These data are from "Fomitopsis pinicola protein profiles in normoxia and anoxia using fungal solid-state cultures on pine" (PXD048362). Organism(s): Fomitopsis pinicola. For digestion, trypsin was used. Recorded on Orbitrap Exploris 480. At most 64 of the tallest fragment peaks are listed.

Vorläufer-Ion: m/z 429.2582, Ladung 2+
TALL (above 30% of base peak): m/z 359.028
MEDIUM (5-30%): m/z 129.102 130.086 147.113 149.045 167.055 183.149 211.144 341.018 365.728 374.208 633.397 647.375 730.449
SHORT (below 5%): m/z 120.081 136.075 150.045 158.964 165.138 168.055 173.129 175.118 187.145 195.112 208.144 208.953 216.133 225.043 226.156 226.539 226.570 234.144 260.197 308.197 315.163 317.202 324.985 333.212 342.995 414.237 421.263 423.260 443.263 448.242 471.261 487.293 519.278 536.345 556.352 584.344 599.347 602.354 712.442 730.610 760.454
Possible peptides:
1) PIKADVSK, confident
Modifications: none
Chemical formula: C38H68N10O12
Theoretical neutral mass: 856.5018 Da
Precursor mass error: +0.0 ppm
Bond coverage: 7 of 7
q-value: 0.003
Measured neutral mass: 856.502 Da
Peptide ends: one end was not made by the enzyme
Marked peaks: y1 = 147.113, y2 = 234.144, y3 = 333.212, y4 = 448.242, y5 = 519.278, y6 = 647.375, y7 = 760.454, b2 = 211.144, y1-H2O = 129.102, y1-NH3 = 130.086, y2-H2O = 216.133, a2 = 183.149